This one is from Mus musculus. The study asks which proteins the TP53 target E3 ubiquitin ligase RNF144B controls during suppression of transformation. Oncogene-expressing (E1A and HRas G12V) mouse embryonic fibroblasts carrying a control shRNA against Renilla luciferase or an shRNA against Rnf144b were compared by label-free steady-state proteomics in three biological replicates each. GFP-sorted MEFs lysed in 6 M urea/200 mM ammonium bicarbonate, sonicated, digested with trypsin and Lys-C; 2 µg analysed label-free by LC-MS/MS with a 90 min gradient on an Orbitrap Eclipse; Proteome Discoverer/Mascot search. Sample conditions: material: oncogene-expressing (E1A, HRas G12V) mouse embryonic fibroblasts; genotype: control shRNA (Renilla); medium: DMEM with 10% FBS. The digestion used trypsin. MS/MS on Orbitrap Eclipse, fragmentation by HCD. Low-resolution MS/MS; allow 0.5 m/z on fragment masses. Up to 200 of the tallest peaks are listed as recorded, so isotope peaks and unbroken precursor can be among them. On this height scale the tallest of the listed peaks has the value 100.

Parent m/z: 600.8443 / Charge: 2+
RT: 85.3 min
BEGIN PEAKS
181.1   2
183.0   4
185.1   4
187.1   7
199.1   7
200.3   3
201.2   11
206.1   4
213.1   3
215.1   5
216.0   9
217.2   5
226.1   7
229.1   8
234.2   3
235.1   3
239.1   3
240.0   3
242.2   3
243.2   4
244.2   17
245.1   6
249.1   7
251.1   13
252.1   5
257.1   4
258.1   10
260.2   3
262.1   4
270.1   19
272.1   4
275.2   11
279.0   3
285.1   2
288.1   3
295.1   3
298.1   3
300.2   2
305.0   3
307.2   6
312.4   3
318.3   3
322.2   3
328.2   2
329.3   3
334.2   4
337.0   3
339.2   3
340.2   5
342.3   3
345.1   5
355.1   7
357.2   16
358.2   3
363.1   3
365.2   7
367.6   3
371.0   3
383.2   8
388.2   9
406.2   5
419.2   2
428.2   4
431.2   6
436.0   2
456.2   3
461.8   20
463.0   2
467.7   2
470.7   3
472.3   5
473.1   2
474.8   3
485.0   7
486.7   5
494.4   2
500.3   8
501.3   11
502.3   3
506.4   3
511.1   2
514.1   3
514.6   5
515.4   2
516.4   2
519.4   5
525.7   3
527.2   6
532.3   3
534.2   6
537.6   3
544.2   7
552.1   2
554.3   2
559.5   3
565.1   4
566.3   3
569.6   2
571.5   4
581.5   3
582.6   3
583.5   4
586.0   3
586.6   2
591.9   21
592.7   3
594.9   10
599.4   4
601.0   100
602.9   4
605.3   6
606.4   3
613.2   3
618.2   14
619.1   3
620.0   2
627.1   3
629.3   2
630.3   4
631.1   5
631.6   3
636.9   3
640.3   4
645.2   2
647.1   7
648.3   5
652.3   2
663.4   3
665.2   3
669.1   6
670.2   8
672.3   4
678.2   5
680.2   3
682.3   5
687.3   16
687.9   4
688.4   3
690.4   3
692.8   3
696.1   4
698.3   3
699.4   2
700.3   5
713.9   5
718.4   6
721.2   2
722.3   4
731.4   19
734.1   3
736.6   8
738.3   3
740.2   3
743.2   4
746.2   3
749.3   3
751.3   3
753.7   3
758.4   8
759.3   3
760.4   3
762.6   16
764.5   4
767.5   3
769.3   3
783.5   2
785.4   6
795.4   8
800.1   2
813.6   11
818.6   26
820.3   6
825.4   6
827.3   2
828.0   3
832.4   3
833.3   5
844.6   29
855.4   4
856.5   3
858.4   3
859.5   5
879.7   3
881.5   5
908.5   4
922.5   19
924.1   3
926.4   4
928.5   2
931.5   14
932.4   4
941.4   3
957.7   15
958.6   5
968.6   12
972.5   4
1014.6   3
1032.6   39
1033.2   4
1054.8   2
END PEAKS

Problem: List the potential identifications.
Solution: PATLMWLIQK - 0.99

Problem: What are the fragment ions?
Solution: 242.2 (a3) | 258.1 (y2-NH3) | 270.1 (b3) | 275.2 (y2) | 365.2 (b4-H2O) | 383.2 (b4) | 388.2 (y3) | 501.3 (y4) | 502.3 (y4 M+1) | 591.9 (precursor-H2O²⁺) | 687.3 (y5) | 700.3 (b6) | 795.4 (b7-H2O) | 818.6 (y6) | 908.5 (b8-H2O) | 931.5 (y7) | 932.4 (y7 M+1) | 1014.6 (y8-H2O) | 1032.6 (y8)

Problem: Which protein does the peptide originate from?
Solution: Small subunit processome component 20 homolog (Utp20, Q5XG71), residues 2619 to 2628.

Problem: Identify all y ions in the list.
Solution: y2, y3, y4, y5, y6, y7 and y8.